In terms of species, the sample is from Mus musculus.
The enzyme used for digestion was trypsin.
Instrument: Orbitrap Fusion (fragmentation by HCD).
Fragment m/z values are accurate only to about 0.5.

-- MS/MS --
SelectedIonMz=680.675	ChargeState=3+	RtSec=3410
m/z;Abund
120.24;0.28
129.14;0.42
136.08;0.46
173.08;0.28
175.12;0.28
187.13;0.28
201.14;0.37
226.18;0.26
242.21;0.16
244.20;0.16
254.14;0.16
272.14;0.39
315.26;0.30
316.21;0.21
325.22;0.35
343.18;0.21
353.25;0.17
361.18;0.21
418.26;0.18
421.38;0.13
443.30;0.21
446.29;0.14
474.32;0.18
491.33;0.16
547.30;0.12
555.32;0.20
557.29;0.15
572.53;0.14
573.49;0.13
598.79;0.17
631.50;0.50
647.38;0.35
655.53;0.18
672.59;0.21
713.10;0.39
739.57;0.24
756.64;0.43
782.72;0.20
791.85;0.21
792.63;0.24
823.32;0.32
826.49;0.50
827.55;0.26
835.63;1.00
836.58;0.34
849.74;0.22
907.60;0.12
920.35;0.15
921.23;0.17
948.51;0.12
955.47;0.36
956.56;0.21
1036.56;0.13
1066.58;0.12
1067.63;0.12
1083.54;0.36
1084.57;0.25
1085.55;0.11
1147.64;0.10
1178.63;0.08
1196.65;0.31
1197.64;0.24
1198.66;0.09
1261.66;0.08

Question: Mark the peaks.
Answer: y3 at 315.26; y4 at 418.26; y5 at 555.32; y7 at 739.57; y8 at 826.49; y9 at 955.47; y10 at 1083.54; y11 at 1196.65; y12^2 at 655.53; y13^2 at 713.10; y14^2 at 756.64; y15^2 at 791.85; y16^2 at 835.63; b2 at 201.14; b3 at 272.14; y1-18 at 129.14; y10-17 at 1066.58; y11-18 at 1178.63; b3-18 at 254.14; b4-18 at 353.25; a2 at 173.08; a3 at 244.20; y11^2 or b12-18^2 at 598.79; y8 iso1 at 827.55; y9 iso1 at 956.56; y10 iso1 at 1084.57; y11 iso1 at 1197.64

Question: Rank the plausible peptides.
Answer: EAAVSASDILQESAIHCPAK
Assignment confidence: 0.98

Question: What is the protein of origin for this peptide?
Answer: Protein CUSTOS (Custos, Q3UY34), residues 164 to 183 (shared; other genes: 1).

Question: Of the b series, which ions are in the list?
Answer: b2 and b3.

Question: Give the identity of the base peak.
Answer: The signal at m/z 835.63 corresponds to y16^2, namely the last 16 residues (SASDILQESAIHCPAK), charge 2+.

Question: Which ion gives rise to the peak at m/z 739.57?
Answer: The ion at m/z 739.57 is y7, corresponding to the last 7 residues (AIHCPAK), charge 1+.